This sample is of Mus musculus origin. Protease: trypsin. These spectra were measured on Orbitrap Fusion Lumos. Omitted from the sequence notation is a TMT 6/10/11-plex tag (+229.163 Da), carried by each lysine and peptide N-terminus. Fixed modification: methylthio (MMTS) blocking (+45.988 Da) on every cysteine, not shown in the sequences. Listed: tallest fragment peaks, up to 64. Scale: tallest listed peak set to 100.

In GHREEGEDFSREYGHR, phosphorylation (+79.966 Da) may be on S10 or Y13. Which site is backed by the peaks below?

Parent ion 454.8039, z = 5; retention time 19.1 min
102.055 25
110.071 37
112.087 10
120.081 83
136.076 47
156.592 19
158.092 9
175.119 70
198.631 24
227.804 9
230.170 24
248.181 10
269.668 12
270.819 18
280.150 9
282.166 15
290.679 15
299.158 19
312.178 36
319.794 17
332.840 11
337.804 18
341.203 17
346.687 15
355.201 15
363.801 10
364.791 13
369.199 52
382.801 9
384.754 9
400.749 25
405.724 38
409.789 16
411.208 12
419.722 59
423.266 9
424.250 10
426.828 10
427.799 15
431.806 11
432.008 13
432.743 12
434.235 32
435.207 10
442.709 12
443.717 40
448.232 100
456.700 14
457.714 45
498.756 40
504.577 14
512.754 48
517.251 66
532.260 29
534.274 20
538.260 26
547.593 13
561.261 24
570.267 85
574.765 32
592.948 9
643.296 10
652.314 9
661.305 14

Assigned site S10: GHREEGEDFS[Phospho]REYGHR. The signal assigned to y4 at 532.260 and y5 at 661.305 is compatible with S10 and not with Y13.

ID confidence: confident
Peak identities:
* 175.12 = y1 +R
* 312.18 = y2 +H
* 156.59 = y2 2+
* 369.20 = y3 +G
* 532.26 = y4 +Y
* 661.31 = y5 +E
* 424.25 = b2 +GH
* 290.68 = b3 2+ +R
* 355.20 = b4 2+ +E
* 419.72 = b5 2+ +E
* 280.15 = b5 3+
* 448.23 = b6 2+ +G
* 299.16 = b6 3+
* 512.75 = b7 2+ +E
* 570.27 = b8 2+ +D
* 158.09 = y1-NH3
* 643.30 = y5-H2O
* 443.72 = y7-H3PO4 2+
* 517.25 = y8-H3PO4 2+
* 574.77 = y9-H3PO4 2+
* 282.17 = b3-NH3 2+
* 346.69 = b4-NH3 2+
* 411.21 = b5-NH3 2+
* 561.26 = b8-H2O 2+
* 435.21 = p-H3PO4 5+
* 102.06 = E immonium
* 110.07 = H immonium
* 112.09 = R-NH3 immonium
* 120.08 = F immonium
* 136.08 = Y immonium
* 230.17 = tag ion